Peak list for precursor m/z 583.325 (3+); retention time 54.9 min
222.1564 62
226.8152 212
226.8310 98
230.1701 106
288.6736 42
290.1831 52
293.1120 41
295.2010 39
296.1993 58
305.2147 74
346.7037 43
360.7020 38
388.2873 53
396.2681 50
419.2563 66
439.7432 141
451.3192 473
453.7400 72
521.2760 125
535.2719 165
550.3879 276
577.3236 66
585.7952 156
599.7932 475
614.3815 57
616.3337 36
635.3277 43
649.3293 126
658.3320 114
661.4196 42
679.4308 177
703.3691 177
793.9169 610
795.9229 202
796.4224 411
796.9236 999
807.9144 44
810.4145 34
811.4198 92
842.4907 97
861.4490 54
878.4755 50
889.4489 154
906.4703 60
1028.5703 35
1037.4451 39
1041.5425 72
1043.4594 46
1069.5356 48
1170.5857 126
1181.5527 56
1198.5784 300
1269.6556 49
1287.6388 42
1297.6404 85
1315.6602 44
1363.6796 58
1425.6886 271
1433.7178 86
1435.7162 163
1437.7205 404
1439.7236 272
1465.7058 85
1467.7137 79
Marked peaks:
- y1, 451.3192
- y2, 550.3879
- y3, 679.4308
- y4, 842.4907
- y5, 1028.5703
- y8, 1287.6388
- b2^2, 288.6736
- b4^2, 360.7020
- b5, 906.4703
- b5^2, 453.7400
- b6, 1069.5356
- b6^2, 535.2719
- b7, 1198.5784
- b7^2, 599.7932
- b8, 1297.6404
- b8^2, 649.3293
- y3-H2O, 661.4196
- y8-H2O^2, 635.3277
- b3-NH3, 616.3337
- b4-NH3, 703.3691
- b5-NH3, 889.4489
- b7-NH3, 1181.5527
- a5, 878.4755
- a6, 1041.5425
- a7, 1170.5857
- a8, 1269.6556
- parent-H2O^3, 577.3236
- whole tag, 305.2147
First choice: (tmtpro)-RDGSWYEVK(tmtpro)
Confidence: almost certain
PTMs: a TMTpro tag on the N-terminus and a TMTpro tag on K9
Chemical formula: C67[13C]14H124N16[15N]4O22
Theoretical neutral mass: 1746.9550 Da
Explained intensity: 39%
Bond coverage: 7 of 8
Protein's organism: Bdellovibrio bacteriovorus

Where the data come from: The sample was prepared from Bdellovibrio bacteriovorus HD100. Recorded for this sample: strain: HD100 and K-12 MG1655; material: cell pellet; genotype: wild type; medium: Ca/HEPES buffer. Protein cleavage by trypsin. Data were collected on Orbitrap Fusion Lumos.